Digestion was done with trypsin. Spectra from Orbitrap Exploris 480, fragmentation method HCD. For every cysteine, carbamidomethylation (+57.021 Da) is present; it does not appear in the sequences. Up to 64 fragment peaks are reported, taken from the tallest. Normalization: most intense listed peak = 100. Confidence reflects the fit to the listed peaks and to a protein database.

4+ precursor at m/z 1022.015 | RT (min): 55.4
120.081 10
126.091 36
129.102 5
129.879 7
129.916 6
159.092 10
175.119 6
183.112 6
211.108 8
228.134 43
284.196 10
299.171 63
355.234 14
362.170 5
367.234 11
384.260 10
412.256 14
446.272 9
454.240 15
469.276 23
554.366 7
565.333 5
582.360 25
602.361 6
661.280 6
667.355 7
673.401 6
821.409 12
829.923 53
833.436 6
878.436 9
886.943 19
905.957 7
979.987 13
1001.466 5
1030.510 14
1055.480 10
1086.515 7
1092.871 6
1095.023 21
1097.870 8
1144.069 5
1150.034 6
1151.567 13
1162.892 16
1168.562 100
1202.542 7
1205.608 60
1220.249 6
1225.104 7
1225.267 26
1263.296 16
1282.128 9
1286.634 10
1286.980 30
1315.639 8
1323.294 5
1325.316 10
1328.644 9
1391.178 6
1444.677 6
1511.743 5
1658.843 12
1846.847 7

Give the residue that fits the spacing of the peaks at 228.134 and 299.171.
The residue matching the gap of 71.037 is alanine (A), residue mass 71.037.

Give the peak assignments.
120.081 imm(F)
126.091 imm(K(ac)-NH3)
159.092 imm(W)
175.119 y1
211.108 b2-NH3
228.134 b2
284.196 int(LK(+42.01))
299.171 b3
355.234 int(ALK(+42.01))
384.260 a4
412.256 b4
446.272 y4
454.240 int(PNNK)
469.276 int(NALK(+42.01))
554.366 a5
565.333 b5-NH3
582.360 b5
602.361 y6
661.280 int(PFQCAG)
667.355 y12^2+
673.401 y7
821.409 y15-NH3^2+
829.923 y15^2+
833.436 y8
878.436 y16-NH3^2+
886.943 y16^2+
979.987 y17^2+
1030.510 y18^2+
1086.515 y19-NH3^2+
1095.023 y19^2+
1097.870 y29^3+
1151.567 y20^2+
1168.562 y31^3+
1205.608 y11
1225.104 y21^2+
1225.267 y32^3+
1282.128 y23^2+
1286.634 y34^3+
1658.843 y15

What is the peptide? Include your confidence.
LNALK(+42.01)PDNRIESEGGFIETWNPNNKPFQCAGVALSR [probable, 90%]

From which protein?
Glycinin G2 (GY2, P04405, Glycine max), residues 33 to 68; number of other genes with the same peptide: 1.

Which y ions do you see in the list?
y1, y4, y6, y7, y8, y11, y12, y15, y16, y17, y18, y19, y20, y21, y23, y29, y31, y32 and y34.